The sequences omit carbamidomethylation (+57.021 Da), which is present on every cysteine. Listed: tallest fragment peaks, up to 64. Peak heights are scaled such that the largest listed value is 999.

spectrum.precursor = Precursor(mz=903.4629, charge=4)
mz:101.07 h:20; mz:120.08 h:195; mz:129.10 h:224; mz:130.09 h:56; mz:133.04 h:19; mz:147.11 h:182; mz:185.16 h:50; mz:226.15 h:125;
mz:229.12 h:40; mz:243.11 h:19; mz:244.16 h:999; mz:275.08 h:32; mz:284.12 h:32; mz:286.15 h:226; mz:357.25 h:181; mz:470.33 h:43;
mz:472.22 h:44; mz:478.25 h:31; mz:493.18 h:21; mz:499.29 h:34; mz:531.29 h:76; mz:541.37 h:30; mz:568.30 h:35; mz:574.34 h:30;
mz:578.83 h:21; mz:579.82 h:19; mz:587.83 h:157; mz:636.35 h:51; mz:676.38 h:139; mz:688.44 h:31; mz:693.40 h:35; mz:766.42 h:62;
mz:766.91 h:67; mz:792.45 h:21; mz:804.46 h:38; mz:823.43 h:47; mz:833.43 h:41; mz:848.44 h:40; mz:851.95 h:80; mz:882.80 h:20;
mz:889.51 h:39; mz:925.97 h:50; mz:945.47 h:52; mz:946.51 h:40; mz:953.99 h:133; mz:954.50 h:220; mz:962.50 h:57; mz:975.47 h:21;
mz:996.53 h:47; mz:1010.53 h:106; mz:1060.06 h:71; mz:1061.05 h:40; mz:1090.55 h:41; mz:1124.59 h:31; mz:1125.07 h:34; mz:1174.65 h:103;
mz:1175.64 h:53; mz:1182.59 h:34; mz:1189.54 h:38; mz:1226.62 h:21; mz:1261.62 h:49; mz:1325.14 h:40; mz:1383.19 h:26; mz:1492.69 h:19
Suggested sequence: REPPPVKQELPPYNGFGLVEDSAQNCFALIPK 0.99
PTMs: only the fixed ones
Precursor error: -1.8 ppm
Share of listed intensity explained: 82%
Backbone bonds with an ion: 20 of 31
From protein: EF-hand domain-containing protein 1 (EFHC1, Q5JVL4)
Position in protein: 372-403
Protein's organism: Homo sapiens
Precursor neutral mass: 3609.822 Da
Order not shown by the fragments: R1-E2, P3-V6, Q8-E9, P12-Y13, F16-G17, D21-Q24, N25-C26
Matched peaks: imm Q (101.07), imm F (120.08), y1-18 (129.10), y1-17 (130.09), imm C(cam) (133.04), y1 (147.11), y2-18 (226.15), int VE (229.12), int QN (243.11), y2 (244.16), int NC (275.08), b2 (286.15), y3 (357.25), y4 (470.33), int PPYN (472.22), int NCFA (493.18), int KQEL (499.29), b9^2 (531.29), y5 (541.37), b15^3 (568.30), b10-18^2 (578.83), b10^2 (587.83), b11^2 (636.35), b6 (676.38), y6 (688.44), b13^2 (766.42), b7 (804.46), b14^2 (823.43), b15^2 (851.95), y8-17 (945.47), b17^2 (953.99), b17^2 M+1 (954.50), y8 (962.50), b18^2 (1010.53), b19^2 (1060.06), b20^2 (1124.59), b10 (1174.65), b24^2 (1325.14), y13 (1492.69)

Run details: Biological source: Homo sapiens. Conditions of this sample: material: ejaculated spermatozoa. Proteolytic enzyme: trypsin. Fragmentation mode: HCD.